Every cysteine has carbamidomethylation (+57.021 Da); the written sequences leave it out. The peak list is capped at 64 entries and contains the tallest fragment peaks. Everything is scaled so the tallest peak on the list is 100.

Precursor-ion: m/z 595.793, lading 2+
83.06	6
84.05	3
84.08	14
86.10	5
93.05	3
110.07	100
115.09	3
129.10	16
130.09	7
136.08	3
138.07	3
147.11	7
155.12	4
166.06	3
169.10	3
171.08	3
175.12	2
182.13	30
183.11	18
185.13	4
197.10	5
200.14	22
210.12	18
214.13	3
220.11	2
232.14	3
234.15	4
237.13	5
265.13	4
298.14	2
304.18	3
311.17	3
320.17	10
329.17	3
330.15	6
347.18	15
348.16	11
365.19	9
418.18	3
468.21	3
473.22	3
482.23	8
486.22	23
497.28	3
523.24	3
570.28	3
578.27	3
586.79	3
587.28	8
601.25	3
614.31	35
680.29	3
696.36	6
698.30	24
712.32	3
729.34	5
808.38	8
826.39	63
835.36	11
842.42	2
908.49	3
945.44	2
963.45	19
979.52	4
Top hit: QVHPDTGISSK, carrying a sodium ion in place of a proton (+21.982 Da) at an undetermined site (90%)
Marked peaks:
83.06	6 (n/a)
84.05	3 (imm Q-NH3)
84.08	14 (imm K-NH3)
86.10	5 (imm L/I)
93.05	3 (n/a)
110.07	100 (imm H)
115.09	3 (n/a)
129.10	16 (y1-H2O+)
130.09	7 (y1-NH3+)
136.08	3 (n/a)
138.07	3 (n/a)
147.11	7 (y1+)
155.12	4 (n/a)
166.06	3 (n/a)
169.10	3 (n/a)
171.08	3 (n/a)
175.12	2 (n/a)
182.13	30 (n/a)
183.11	18 (n/a)
185.13	4 (n/a)
197.10	5 (n/a)
200.14	22 (a2+)
210.12	18 (b2-H2O+)
214.13	3 (n/a)
220.11	2 (n/a)
232.14	3 (n/a)
234.15	4 (y2+)
237.13	5 (internal-VH)
265.13	4 (n/a)
298.14	2 (n/a)
304.18	3 (n/a)
311.17	3 (n/a)
320.17	10 (n/a)
329.17	3 (n/a)
330.15	6 (n/a)
347.18	15 (b3-H2O+)
348.16	11 (b3-NH3+)
365.19	9 (b3+)
418.18	3 (n/a)
468.21	3 (n/a)
473.22	3 (y9-H2O++)
482.23	8 (y9++)
486.22	23 (n/a)
497.28	3 (n/a)
523.24	3 (n/a)
570.28	3 (n/a)
578.27	3 (n/a)
586.79	3 (parent-H2O++)
587.28	8 (parent-NH3++)
601.25	3 (n/a)
614.31	35 (n/a)
680.29	3 (n/a)
696.36	6 (n/a)
698.30	24 (n/a)
712.32	3 (y7-NH3+)
729.34	5 (y7+)
808.38	8 (y8-H2O+)
826.39	63 (y8+)
835.36	11 (n/a)
842.42	2 (n/a)
908.49	3 (n/a)
945.44	2 (y9-H2O+)
963.45	19 (y9+)
979.52	4 (n/a)

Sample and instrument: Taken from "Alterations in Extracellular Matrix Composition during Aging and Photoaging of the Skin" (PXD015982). Taxon: Homo sapiens. Sample conditions: material: skin, inner arm (sun-protected); extract: cellular fraction (NaCl/CHAPS). Proteolytic enzyme: trypsin. Instrument for these spectra: LTQ Orbitrap Velos.